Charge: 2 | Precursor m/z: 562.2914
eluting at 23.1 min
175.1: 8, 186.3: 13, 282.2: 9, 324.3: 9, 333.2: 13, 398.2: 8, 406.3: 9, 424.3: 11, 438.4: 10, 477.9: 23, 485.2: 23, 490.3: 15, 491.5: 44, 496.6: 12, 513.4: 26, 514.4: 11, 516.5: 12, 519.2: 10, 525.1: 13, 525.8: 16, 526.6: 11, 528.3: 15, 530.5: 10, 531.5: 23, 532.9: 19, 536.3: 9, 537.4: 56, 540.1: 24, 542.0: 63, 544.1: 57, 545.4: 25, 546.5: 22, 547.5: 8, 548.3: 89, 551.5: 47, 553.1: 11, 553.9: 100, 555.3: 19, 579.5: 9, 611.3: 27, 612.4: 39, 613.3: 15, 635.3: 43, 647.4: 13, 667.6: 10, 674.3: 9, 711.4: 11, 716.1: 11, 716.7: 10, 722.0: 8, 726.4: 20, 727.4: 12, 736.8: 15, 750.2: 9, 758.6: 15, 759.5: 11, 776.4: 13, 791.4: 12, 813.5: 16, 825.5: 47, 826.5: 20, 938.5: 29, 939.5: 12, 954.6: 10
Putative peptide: K(cam)LVDYDSAR - 75%; or (cam)-KLVDYDSAR - 15%
The peaks do not settle the modification site.
Precursor neutral mass: 1122.568 Da
Explained peaks, taking the likeliest candidate:
mz,ion
825.5,y7
938.5,y8
611.3,y5
513.4,b4
826.5,y7 isotope
726.4,y6
333.2,y3
939.5,y8 isotope
727.4,y6 isotope
791.4,b6
514.4,b4 isotope
282.2,b2-NH3
175.1,y1

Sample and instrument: Sample species: Mus musculus. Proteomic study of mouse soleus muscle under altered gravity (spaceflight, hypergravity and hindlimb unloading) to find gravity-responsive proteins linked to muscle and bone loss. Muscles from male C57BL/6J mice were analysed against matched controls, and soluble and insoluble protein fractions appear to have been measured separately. Sample conditions: strain: C57BL/6J; material: soleus muscle; treatment: hindlimb unloading. Enzymatic digestion was performed using trypsin. Tandem mass spectra were obtained on LTQ Orbitrap Elite. The fragment scans are low resolution (about ±0.5 m/z).